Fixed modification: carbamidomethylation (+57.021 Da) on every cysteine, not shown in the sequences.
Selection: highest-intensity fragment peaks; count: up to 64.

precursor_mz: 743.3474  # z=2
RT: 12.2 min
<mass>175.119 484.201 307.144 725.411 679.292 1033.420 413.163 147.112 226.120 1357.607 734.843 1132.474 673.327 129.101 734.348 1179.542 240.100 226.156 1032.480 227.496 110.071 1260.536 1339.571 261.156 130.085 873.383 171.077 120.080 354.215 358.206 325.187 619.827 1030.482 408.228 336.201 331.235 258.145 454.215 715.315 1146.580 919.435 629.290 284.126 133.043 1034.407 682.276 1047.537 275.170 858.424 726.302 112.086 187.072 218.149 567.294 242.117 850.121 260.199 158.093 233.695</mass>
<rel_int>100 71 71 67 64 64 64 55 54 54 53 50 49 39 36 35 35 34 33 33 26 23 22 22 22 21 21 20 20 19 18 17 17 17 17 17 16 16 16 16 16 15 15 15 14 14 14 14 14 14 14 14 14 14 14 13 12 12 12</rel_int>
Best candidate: KPQVCSASSSFCK
Estimated confidence: high
Molecular formula: C61H100N18O21S2
Mass error: +3.4 ppm
Neutral mass: 1484.680 Da
Order not fixed by the main ion series: S6-A7
Peak labels:
307.144,y2
679.292,y12²⁺
1033.420,y9
147.112,y1
226.120,int. PQ
1357.607,y12
734.843,precursor-NH3²⁺
1132.474,y10
129.101,y1-H2O
734.348,precursor-H2O²⁺
1179.542,b11
226.156,b2
1032.480,b10
1260.536,y11
1339.571,b12
130.085,y1-NH3
873.383,y8
120.080,immonium F
354.215,b3
325.187,int. PQV
336.201,b3-H2O
454.215,y3
715.315,y6
133.043,immonium C(cam)
858.424,b8

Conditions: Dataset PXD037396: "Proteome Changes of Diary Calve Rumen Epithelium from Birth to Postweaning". The sample is from Bos taurus. Experimental condition: strain: Holstein; material: rumen epithelium. The proteins had been digested by trypsin. The peptide ions were fragmented by HCD; the mass spectrometer was Q Exactive HF.